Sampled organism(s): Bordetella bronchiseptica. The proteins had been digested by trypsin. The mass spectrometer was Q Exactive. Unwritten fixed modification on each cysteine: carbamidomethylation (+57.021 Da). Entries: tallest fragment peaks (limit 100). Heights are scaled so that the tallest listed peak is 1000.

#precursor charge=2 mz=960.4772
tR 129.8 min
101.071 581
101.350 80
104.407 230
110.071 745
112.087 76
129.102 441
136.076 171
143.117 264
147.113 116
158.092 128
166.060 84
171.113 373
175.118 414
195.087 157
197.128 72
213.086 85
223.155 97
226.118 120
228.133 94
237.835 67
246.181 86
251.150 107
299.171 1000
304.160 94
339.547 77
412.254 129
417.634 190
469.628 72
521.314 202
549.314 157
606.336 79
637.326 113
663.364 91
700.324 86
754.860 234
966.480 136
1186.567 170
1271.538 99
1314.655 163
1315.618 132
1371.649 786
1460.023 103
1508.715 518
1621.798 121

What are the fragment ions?
mz,ion
101.071,Q immonium
110.071,H immonium
112.087,R-NH3 immonium
136.076,Y immonium
143.117,a2
158.092,y1-NH3
171.113,b2
175.118,y1
195.087,int. HG
223.155,int. IH-CO
228.133,int. VQ
251.150,int. IH
299.171,b3
304.160,y2
412.254,b4
549.314,b5
606.336,b6
637.326,y5
663.364,b7
754.860,y14(2+)
966.480,y8
1186.567,y10
1371.649,y13
1508.715,y14
1621.798,y15

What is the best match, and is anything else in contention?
{"AVQIHGGAGYISEYAVER": "90%"}